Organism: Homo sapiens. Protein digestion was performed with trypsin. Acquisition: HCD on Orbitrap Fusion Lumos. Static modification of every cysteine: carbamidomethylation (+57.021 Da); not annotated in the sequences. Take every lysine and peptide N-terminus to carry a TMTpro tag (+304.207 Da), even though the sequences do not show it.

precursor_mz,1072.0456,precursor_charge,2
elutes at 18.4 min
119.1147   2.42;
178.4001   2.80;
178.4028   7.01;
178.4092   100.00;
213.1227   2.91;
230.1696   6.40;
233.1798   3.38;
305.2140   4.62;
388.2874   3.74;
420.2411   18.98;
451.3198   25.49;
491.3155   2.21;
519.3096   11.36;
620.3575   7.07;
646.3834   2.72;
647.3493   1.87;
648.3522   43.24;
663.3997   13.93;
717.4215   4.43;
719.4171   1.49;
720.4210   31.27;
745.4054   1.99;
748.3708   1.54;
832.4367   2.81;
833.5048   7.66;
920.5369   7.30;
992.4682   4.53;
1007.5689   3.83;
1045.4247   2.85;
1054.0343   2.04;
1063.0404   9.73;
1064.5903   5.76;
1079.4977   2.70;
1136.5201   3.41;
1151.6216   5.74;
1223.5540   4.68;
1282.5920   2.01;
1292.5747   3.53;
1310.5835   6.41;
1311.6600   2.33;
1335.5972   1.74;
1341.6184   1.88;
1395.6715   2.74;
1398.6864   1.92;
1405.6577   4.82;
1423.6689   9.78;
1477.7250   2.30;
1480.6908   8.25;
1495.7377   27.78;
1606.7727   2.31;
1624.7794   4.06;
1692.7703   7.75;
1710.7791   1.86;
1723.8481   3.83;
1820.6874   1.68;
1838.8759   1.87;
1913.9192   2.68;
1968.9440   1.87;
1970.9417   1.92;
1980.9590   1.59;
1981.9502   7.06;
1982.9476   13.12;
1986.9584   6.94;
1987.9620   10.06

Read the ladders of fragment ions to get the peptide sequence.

The precursor at m/z 1072.0456 with charge 2+ has a neutral mass of 2142.077 Da.

y series, reading in from the C-terminus, initial value water plus a proton (19.018):
y1 451.3198: +432.3020 = K(+304.21)
y3 663.3997: +212.0799 = a gap, perhaps D + P
y4 720.4210: +57.0213 = G
y5 833.5048: +113.0838 = L/I
y6 920.5369: +87.0321 = S
y7 1007.5689: +87.0320 = S
y8 1064.5903: +57.0214 = G
y9 1151.6216: +87.0313 = S
y10 1311.6600: +160.0384 = C(+57.02)
y11 1398.6864: +87.0264 = S
y12 1495.7377: +97.0513 = P
y13 1624.7794: +129.0417 = E
y14 1723.8481: +99.0687 = V
MH+ minus the last y ion: 419.24 = D with the terminal +304.21

b-ion series, N-terminus onward, starting at 1.007 (a proton):
b1 420.2411: +419.2338 = D with the terminal +304.21
b2 519.3096: +99.0685 = V
b3 648.3522: +129.0426 = E
b4 745.4054: +97.0532 = P
b5 832.4367: +87.0313 = S
b6 992.4682: +160.0315 = C(+57.02)
b7 1079.4977: +87.0295 = S
b8 1136.5201: +57.0224 = G
b9 1223.5540: +87.0339 = S
b10 1310.5835: +87.0295 = S
b11 1423.6689: +113.0854 = L/I
b12 1480.6908: +57.0219 = G
b14 1692.7703: +212.0795 = a gap, perhaps D + P
Subtracting water and the last b ion from MH+: 432.30 = K(+304.21)

What the steps support is DVEPSCSGSSLG[212.0795 Da]K; they leave the rest open. I and L are not distinguished.

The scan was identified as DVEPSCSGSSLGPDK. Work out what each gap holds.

212.0795: PD, 212.080 by calculation
Total: 2142.076 Da calculated, 2142.077 Da from the precursor.

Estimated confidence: 0.99
Peak identities: 305.21 tag ion, 420.24 b1, 451.32 y1, 491.32 a2, 519.31 b2, 620.36 a3, 648.35 b3, 663.40 y3, 720.42 y4, 745.41 b4, 748.37 y12 2+, 832.44 b5, 833.50 y5, 920.54 y6, 992.47 b6, 1007.57 y7, 1063.04 prec-H2O 2+, 1064.59 y8, 1079.50 b7, 1136.52 b8, 1151.62 y9, 1223.55 b9, 1282.59 a10, 1292.57 b10-H2O, 1310.58 b10, 1311.66 y10, 1395.67 a11, 1398.69 y11, 1405.66 b11-H2O, 1423.67 b11, 1477.73 y12-H2O, 1480.69 b12, 1495.74 y12, 1606.77 y13-H2O, 1624.78 y13, 1692.77 b14, 1723.85 y14